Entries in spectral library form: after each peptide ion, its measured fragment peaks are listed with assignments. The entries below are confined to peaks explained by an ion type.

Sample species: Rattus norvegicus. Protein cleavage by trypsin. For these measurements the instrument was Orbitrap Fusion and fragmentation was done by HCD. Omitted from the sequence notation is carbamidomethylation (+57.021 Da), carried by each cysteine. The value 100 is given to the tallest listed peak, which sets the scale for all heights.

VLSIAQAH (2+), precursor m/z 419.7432
110.071 12 immonium H
156.077 41 y1
173.128 16 internal-LS-CO
185.165 100 a2
200.102 8 internal-AQ
201.124 16 internal-LS
213.159 30 b2
227.114 34 y2
271.140 5 internal-AQA
272.161 5 internal-SIA
282.182 6 b3-H2O
300.193 5 b3
337.163 5 y3-H2O
338.146 5 y3-NH3
355.170 9 y3
400.218 5 internal-SIAQ
426.208 35 y4
539.295 11 y5
608.312 5 y6-H2O
609.304 5 y6-NH3
626.325 72 y6
721.401 3 y7-H2O
739.409 13 y7
Certainty: confident

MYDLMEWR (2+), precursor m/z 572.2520
136.076 49 immonium Y
159.092 5 immonium W
175.119 18 y1
267.116 77 a2
295.111 7 b2
361.198 25 y2
410.138 19 b3
490.241 12 y3
621.282 26 y4
734.368 36 y5
849.393 100 y6
1012.456 39 y7
Certainty: confident

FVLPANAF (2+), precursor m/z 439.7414
120.081 100 immonium F
141.103 5 internal-PA-CO
158.092 3 internal-AN-CO
166.086 81 y1
169.097 9 internal-PA
186.088 6 internal-AN
219.149 42 a2
237.123 15 y2
247.144 33 b2
282.181 4 internal-LPA
283.140 40 internal-PAN
354.177 19 internal-PANA
360.227 9 b3
396.223 6 internal-LPAN
457.285 8 b4
502.229 14 y5-NH3
519.256 4 y5
528.315 9 b5
615.312 6 y6-NH3
625.334 3 b6-NH3
632.341 4 y6
642.363 7 b6
713.396 3 b7
Certainty: confident